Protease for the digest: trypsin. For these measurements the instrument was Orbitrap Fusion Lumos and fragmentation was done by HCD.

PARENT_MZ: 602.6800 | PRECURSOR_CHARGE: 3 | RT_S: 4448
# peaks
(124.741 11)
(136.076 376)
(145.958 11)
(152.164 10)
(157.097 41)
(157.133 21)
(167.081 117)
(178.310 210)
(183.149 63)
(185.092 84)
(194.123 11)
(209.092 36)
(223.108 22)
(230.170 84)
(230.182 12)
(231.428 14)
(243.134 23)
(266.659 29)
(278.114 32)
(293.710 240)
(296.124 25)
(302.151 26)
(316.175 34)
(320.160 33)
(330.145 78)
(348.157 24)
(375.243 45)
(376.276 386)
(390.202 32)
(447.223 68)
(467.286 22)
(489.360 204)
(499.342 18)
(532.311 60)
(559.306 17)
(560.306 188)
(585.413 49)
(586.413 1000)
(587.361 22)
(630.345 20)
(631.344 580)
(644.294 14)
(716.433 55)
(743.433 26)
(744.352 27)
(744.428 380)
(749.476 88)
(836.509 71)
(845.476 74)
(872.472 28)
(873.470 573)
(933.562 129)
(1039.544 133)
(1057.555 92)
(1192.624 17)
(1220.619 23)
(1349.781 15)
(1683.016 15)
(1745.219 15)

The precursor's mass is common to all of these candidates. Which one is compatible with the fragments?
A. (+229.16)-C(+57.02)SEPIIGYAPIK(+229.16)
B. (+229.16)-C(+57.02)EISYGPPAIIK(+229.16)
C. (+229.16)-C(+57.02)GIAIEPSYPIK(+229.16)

C; (+229.16)-C(+57.02)GIAIEPSYPIK(+229.16). The b and y ion matches total 6 for A, 3 for B and 17 for C.

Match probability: 0.99
Fragment matches: y3 586.413; b4 631.344; b6 873.470; y1 376.276; b5 744.428; imm(Y) 136.076; y3 2+ 293.710; y2 489.360; b3 560.306; b8-H2O 1039.544; y6 933.562; PS-H2O internal 167.081; b8 1057.555; y4 749.476; tag ion 230.170; PS internal 185.092; PSY-H2O internal 330.145; a6 845.476; y5 836.509; b2 447.223; a3 532.311; a5 716.433; y4 2+ 375.243; PS-CO internal 157.097; b1 390.202; PSY internal 348.157; b9 1220.619; IE internal 243.134; y6 2+ 467.286; a9 1192.624